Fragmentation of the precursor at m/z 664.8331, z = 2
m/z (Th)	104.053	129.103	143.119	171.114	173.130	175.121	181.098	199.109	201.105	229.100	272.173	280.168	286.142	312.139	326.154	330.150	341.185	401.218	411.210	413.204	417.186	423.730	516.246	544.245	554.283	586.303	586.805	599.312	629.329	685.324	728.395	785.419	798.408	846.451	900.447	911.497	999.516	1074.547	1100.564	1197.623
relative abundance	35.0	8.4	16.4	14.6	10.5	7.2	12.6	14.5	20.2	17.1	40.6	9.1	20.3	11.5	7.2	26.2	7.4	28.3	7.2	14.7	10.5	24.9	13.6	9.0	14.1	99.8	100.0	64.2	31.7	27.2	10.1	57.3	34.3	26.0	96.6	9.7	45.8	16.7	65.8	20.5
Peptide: MPTVDGVIDEPR, 99%
Modifications: none
Precursor error: +5.6 ppm
Bonds covered: 11 of 11
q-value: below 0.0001
Source protein: Aldo/keto reductase (C3Y92_07475, A0A4P6HKP2)
Position in protein: 23-34
Assigned peaks: imm. M at 104.05; internal-PT-CO at 171.11; y1 at 175.12; internal-PT-H2O at 181.10; internal-PT at 199.11; a2 at 201.11; b2 at 229.10; y2 at 272.17; b3-H2O at 312.14; b3 at 330.15; y3 at 401.22; b4-H2O at 411.21; internal-PTVD at 413.20; y4 at 516.25; b5 at 544.25; y11++ at 599.31; y5 at 629.33; y6 at 728.40; y7 at 785.42; y8 at 900.45; y9 at 999.52; y10 at 1100.56; y11 at 1197.62

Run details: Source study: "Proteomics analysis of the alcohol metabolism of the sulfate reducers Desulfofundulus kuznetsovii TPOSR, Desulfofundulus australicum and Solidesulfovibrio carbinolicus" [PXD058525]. Conditions of this sample: material: cells; genotype: wild type; treatment: electron donor: methanol; dose: 20 mM; medium: sulfate basal medium with cobalt and vitamin B12; time: mid-exponential phase. Proteolysis: trypsin. Tandem mass spectra were obtained on Orbitrap Exploris 480 by means of HCD fragmentation.